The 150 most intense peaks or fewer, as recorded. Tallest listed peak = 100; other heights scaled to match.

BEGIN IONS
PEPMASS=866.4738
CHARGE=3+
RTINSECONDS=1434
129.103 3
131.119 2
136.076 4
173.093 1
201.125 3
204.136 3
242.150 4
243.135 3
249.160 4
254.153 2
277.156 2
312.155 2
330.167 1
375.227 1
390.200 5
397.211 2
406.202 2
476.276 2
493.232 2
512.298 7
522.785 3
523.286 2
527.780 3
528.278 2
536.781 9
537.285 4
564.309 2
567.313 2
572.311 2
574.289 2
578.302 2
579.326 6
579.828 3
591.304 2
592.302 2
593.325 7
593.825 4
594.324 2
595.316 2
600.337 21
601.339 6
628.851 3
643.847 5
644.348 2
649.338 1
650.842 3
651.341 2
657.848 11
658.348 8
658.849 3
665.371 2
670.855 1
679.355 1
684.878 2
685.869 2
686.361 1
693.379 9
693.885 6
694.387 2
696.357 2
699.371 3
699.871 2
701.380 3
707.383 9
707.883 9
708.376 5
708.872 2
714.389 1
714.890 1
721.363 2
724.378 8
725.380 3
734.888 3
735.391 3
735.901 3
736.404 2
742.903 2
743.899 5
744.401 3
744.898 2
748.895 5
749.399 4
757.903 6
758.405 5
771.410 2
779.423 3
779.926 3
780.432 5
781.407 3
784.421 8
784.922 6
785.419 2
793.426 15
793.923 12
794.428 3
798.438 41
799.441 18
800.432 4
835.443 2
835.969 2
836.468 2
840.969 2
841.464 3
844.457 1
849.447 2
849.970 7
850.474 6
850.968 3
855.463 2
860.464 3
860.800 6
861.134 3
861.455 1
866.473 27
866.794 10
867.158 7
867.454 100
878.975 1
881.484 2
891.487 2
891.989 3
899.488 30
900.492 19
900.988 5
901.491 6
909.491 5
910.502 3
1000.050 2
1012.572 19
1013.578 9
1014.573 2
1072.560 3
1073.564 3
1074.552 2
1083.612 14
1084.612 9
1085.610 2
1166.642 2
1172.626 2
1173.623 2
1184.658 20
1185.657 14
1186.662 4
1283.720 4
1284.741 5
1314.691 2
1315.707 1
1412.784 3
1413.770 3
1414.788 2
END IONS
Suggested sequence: LQNRPDGKYIEVTAITPTPLGEGK (0.99)
Mass error: +5.2 ppm
Explained intensity: 66%
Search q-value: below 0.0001
Protein: Formate--tetrahydrofolate ligase (fhs, A0A8S0VVP6)
Location: 56-79
Species: Acididesulfobacillus acetoxydans
Neutral mass: 2596.400 Da
Residues whose order the peaks leave open: L1-Q2, N3-R4, P5-D6, P19-L20, G21-E22, G23-K24
Marked peaks:
129.103 y1-H2O
136.076 imm Y
173.093 int(TA)
201.125 int(VT)
204.136 y2
242.150 b2
243.135 int(IE)
249.160 int(YI-CO)
277.156 int(YI)
312.155 int(EVT-H2O)
330.167 int(EVT)
390.200 y4
397.211 int(TPTP)
406.202 int(YIE)
512.298 b4
527.780 b9-H2O²⁺
528.278 b9-H2O²⁺ isotope
536.781 b9²⁺
537.285 b9²⁺ isotope
593.325 b10²⁺
593.825 b10²⁺ isotope
594.324 b10²⁺ 2nd isotope
595.316 int(PTPLGE)
600.337 y6
601.339 y6 isotope
649.338 b11-NH3²⁺
657.848 b11²⁺
658.348 b11²⁺ isotope
658.849 b11²⁺ 2nd isotope
701.380 y7
707.383 b12²⁺
707.883 b12²⁺ isotope
724.378 b6
725.380 b6 isotope
748.895 b13-H2O²⁺
749.399 b13-H2O²⁺ isotope
757.903 b13²⁺
758.405 b13²⁺ isotope
780.432 y8-H2O
781.407 b7
784.421 b14-H2O²⁺
784.922 b14-H2O²⁺ isotope
785.419 b14-H2O²⁺ 2nd isotope
793.426 b14²⁺
793.923 b14²⁺ isotope
794.428 b14²⁺ 2nd isotope
798.438 y8
799.441 y8 isotope
835.969 y16-H2O²⁺
836.468 y16-H2O²⁺ isotope
840.969 b15-H2O²⁺
841.464 b15-NH3²⁺
849.970 b15²⁺
850.474 b15²⁺ isotope
850.968 b15²⁺ 2nd isotope
860.464 precursor-H2O³⁺
860.800 precursor-NH3³⁺
861.134 precursor-NH3³⁺ isotope
866.473 precursor³⁺
881.484 y9-H2O
891.487 b8-H2O
891.989 b16-NH3²⁺
899.488 y9
900.492 y9 isotope
901.491 y9 2nd isotope
909.491 b8
910.502 b8 isotope
1012.572 y10
1013.578 y10 isotope
1014.573 y10 2nd isotope
1072.560 b9
1073.564 b9 isotope
1083.612 y11
1084.612 y11 isotope
1085.610 y11 2nd isotope
1166.642 y12-H2O
1184.658 y12
1185.657 y12 isotope
1186.662 y12 2nd isotope
1283.720 y13
1314.691 b11
1412.784 y14
1413.770 b12

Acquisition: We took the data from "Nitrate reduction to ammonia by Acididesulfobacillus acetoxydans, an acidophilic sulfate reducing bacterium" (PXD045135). The sample under study is from Acididesulfobacillus acetoxydans. Experimental condition: strain: DSM 29876; material: cells; medium: anoxic basal medium with glycerol and yeast extract; time: mid-exponential phase; treatment: nitrate as electron acceptor (20 mM nitrate). Proteins were cut into peptides with trypsin. Note that the data were acquired on Orbitrap Exploris 480 with HCD fragmentation.